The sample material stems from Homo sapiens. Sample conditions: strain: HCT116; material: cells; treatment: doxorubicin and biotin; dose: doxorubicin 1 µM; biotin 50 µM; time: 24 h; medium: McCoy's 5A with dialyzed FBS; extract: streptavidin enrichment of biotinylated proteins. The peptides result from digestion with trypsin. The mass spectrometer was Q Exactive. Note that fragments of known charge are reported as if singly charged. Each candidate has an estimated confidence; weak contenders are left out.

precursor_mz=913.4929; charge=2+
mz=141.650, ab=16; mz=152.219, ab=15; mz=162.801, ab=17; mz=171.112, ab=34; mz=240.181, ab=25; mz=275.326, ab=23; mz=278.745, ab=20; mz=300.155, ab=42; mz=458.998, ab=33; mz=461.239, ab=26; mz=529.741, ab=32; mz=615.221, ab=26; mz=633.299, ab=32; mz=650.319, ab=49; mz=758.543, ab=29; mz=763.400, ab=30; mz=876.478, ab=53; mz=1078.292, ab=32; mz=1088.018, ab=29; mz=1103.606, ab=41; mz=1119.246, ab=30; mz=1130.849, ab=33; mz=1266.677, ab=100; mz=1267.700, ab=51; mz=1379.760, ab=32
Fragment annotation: b2 (171.112) | b3 (300.155) | int AEFL (461.239) | y6-NH3 (633.299) | y6 (650.319) | y7 (763.400) | y8 (876.478) | y10 (1103.606) | y11 (1266.677) | y12 (1379.760)
Best match: VAEFLYQVLIDSMGLK
Confidence: 0.99
Modifications: none
Theoretical neutral mass: 1824.9696 Da
Matched intensity: 52%
Bonds covered: 8 of 15
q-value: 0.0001
From protein: Signal recognition particle receptor subunit beta (SRPRB, Q9Y5M8)
Residues whose order the peaks leave open: V1-A2, Q7-V8, D11-K16